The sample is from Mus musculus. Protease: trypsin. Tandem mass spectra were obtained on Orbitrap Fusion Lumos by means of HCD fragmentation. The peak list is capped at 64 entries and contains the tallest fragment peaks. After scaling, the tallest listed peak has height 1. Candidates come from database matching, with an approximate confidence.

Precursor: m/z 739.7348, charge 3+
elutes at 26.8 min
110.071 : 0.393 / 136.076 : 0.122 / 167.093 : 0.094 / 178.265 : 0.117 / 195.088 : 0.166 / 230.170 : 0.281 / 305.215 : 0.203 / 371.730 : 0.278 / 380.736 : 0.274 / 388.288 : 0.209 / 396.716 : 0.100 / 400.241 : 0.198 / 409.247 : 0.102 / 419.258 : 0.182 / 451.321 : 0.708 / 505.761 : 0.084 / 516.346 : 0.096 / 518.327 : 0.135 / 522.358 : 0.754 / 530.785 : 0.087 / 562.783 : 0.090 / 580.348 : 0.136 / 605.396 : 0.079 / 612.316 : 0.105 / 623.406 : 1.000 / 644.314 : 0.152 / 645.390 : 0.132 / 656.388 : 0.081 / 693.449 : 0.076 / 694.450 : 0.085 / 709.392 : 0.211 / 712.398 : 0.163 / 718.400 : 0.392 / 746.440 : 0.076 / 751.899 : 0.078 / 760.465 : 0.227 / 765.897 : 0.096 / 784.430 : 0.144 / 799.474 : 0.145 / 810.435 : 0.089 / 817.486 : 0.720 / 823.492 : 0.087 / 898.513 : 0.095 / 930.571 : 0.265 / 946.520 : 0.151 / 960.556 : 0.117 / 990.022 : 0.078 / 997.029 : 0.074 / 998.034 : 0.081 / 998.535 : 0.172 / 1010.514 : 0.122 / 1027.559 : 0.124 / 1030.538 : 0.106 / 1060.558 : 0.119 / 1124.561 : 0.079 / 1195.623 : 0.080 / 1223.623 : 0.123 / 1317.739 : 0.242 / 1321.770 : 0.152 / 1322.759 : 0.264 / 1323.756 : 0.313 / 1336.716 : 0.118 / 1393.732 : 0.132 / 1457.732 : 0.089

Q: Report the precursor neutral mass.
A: Applying (m/z − 1.00728) × 3 yields 2216.183 Da.

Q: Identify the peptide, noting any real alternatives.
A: M[Oxidation]K[TMTpro]ETAENYLGHTAK[TMTpro]
Match confidence: confident, 99%

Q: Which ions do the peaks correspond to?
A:
m/z 110.071: H immonium
m/z 136.076: Y immonium
m/z 167.093: int(GH-CO)
m/z 195.088: int(GH)
m/z 305.215: cleaved tag
m/z 371.730: y4-H2O++
m/z 380.736: y4++
m/z 396.716: b4-H2O++
m/z 400.241: y5-H2O++
m/z 409.247: y5++
m/z 451.321: y1+
m/z 505.761: b6++
m/z 516.346: b2-CH4SO+
m/z 522.358: y2+
m/z 562.783: b7++
m/z 580.348: b2+
m/z 605.396: y3-H2O+
m/z 623.406: y3+
m/z 644.314: b8++
m/z 645.390: b3-CH4SO+
m/z 709.392: b3+
m/z 718.400: prec-CH4SO+++
m/z 746.440: b4-CH4SO+
m/z 760.465: y4+
m/z 799.474: y5-H2O+
m/z 810.435: b4+
m/z 817.486: y5+
m/z 930.571: y6+
m/z 946.520: b6-CH4SO+
m/z 1010.514: b6+
m/z 1060.558: b7-CH4SO+
m/z 1124.561: b7+
m/z 1223.623: b8-CH4SO+
m/z 1336.716: y9+
m/z 1393.732: b10-CH4SO+
m/z 1457.732: b10+

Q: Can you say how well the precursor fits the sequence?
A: A theoretical m/z of 739.7325 puts the error at +3.1 ppm.